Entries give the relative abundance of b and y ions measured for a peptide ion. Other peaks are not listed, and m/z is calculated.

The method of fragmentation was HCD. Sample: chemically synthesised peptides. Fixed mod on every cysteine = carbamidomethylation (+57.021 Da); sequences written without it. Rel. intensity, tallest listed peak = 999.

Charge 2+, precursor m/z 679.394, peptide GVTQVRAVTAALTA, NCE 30
157.097	20	b2
191.103	679	y2
258.145	20	b3
304.187	60	y3
386.203	20	b4
406.243	20	b8++
456.767	100	b9++
485.272	40	b5
492.285	240	b10++
527.804	270	b11++
584.346	40	b12++
634.870	250	b13++
641.373	40	b6
712.410	40	b7
811.478	180	b8
873.515	30	y9
912.526	110	b9
983.563	280	b10
1054.600	999	b11
1167.684	569	b12

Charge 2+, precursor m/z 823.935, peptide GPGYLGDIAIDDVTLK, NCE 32
147.113	130	y1
155.081	290	b2
212.103	509	b3
260.197	130	y2
361.245	290	y3
375.166	360	b4
460.313	180	y4
488.250	330	b5
545.272	60	b6
575.340	230	y5
660.299	90	b7
690.367	250	y6
773.383	70	b8
795.425	70	y15++
803.451	220	y7
844.420	50	b9
874.488	460	y8
957.504	30	b10
987.572	240	y9
1072.531	10	b11
1102.599	170	y10
1159.620	999	y11
1187.558	40	b12
1272.705	529	y12
1435.768	40	y13
1492.789	100	y14

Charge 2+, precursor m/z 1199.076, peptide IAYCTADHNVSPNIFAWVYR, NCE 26
175.119	170	y1
338.182	220	y2
437.251	160	y3
623.330	190	y4
694.367	230	y5
795.334	250	b7
801.912	300	y13++
841.436	290	y6
932.393	410	b8
945.468	170	y16++
1025.484	140	y17++
1046.436	430	b9
1107.015	350	y18++
1145.504	739	b10
1165.615	719	y9
1232.536	490	b11
1252.647	999	y10
1351.716	300	y11
1465.759	519	y12
1556.716	130	b14
1602.818	350	y13
1717.844	220	y14

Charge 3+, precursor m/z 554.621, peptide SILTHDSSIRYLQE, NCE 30
148.060	999	y1
201.123	719	b2
276.119	110	y2
314.207	110	b3
389.203	60	y3
415.255	40	b4
555.799	270	b10++
624.304	579	y10++
637.330	589	b11++
667.341	80	b6
674.828	220	y11++
693.872	699	b12++
708.367	250	y5
731.370	659	y12++
754.373	80	b7
757.902	529	b13++
821.452	60	y6
841.405	50	b8
908.484	70	y7
995.516	140	y8
1110.543	170	y9
1247.601	20	y10

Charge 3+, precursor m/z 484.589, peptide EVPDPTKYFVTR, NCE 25
229.118	80	b2
276.167	20	y2
343.187	20	y5++
375.235	60	y3
407.235	20	y6++
457.758	20	y7++
506.285	719	y8++
522.303	70	y4
563.798	160	y9++
612.325	999	y10++
685.367	80	y5
813.462	30	y6
914.509	20	y7
1011.562	50	y8

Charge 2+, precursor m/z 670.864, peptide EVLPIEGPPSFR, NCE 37
175.119	130	y1
229.118	649	b2
322.187	40	y2
342.202	30	b3
409.219	40	y3
439.255	20	b4
500.267	140	y9++
506.272	80	y4
556.809	20	y10++
603.325	340	y5
660.346	999	y6
789.389	899	y7
902.473	310	y8
999.526	919	y9
1112.610	60	y10

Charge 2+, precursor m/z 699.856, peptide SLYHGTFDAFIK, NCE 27
147.113	310	y1
201.123	170	b2
260.197	240	y2
364.187	50	b3
407.265	70	y3
461.209	20	b8++
478.302	290	y4
496.727	60	b9++
501.246	280	b4
518.267	999	y9++
558.267	70	b5
570.261	40	b10++
593.329	40	y5
599.798	669	y10++
656.340	50	y11++
659.315	50	b6
740.398	50	y6
806.383	20	b7
841.445	90	y7
898.467	599	y8
921.410	160	b8
992.447	170	b9
1035.526	240	y9
1139.516	290	b10
1198.589	80	y10
1252.600	110	b11

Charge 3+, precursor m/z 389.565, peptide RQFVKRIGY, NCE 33
182.081	210	y1
239.103	70	y2
285.167	789	b2
318.695	30	y5++
352.187	10	y3
368.229	30	y6++
408.254	200	b6++
432.235	759	b3
464.796	10	b7++
493.306	80	b8++
508.288	340	y4
531.304	120	b4
636.383	999	y5
659.399	60	b5
735.451	180	y6
882.520	30	y7

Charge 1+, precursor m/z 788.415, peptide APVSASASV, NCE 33
118.086	20	y1
169.097	818	b2
205.118	242	y2
268.166	555	b3
276.155	81	y3
355.198	999	b4
426.235	464	b5
513.267	474	b6
521.257	172	y6
584.304	262	b7
671.336	111	b8
717.378	131	y8

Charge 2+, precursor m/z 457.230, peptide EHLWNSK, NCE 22
147.113	125	y1
234.145	125	y2
267.109	500	b2
348.188	187	y3
380.193	250	b3
392.709	437	y6++
534.267	687	y4
647.351	999	y5

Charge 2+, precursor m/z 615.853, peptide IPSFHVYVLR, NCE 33
175.119	80	y1
211.144	50	b2
288.203	30	y2
298.176	30	b3
387.271	30	y3
393.735	170	y6++
445.245	10	b4
467.269	120	y7++
510.785	140	y8++
550.335	260	y4
559.311	999	y9++
582.303	20	b5
649.403	260	y5
681.372	10	b6
786.462	240	y6
933.531	90	y7
943.504	20	b8
1020.562	230	y8
1117.615	100	y9

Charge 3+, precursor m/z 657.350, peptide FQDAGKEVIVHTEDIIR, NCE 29
175.119	80	y1
276.134	260	b2
391.161	160	b3
401.287	120	y3
438.217	20	b8++
442.235	300	y7++
462.198	20	b4
491.769	110	y8++
494.759	40	b9++
516.314	50	y4
544.293	10	b10++
548.311	40	y9++
597.846	50	y10++
612.822	80	b11++
645.357	130	y5
662.367	90	y11++
663.346	50	b12++
726.414	60	y12++
727.867	20	b13++
746.404	450	y6
754.925	260	y13++
776.357	50	b7
785.381	110	b14++
790.444	240	y14++
841.923	20	b15++
847.957	999	y15++
875.426	120	b8
883.463	400	y7
898.465	20	b16++
911.987	50	y16++
982.532	230	y8
988.510	120	b9
1087.578	150	b10
1095.616	120	y9
1194.684	50	y10
1323.727	40	y11

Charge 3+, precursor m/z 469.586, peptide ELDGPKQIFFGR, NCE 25
175.119	60	y1
190.108	40	y3++
232.140	200	y2
243.134	50	b2
263.642	130	y4++
320.184	20	y5++
379.209	999	y3
384.698	20	b7++
448.261	20	y7++
496.787	60	y8++
525.298	260	y9++
526.277	969	y4
582.812	609	y10++
639.361	400	y5
767.420	40	y6
768.389	90	b7
881.473	60	b8

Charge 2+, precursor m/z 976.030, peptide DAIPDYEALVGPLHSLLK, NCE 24
147.113	30	y1
187.071	40	b2
260.197	10	y2
300.155	60	b3
460.313	40	y4
675.298	30	b6
720.417	30	y13++
804.341	20	b7
807.509	70	y7
826.456	999	y15++
864.530	300	y8
875.378	40	b8
882.998	40	y16++
963.599	140	y9
988.462	50	b9
1076.683	60	y10
1087.531	60	b10
1147.720	60	y11
1276.762	50	y12
1439.826	20	y13
1491.748	20	b14
1651.905	180	y15
1804.948	10	b17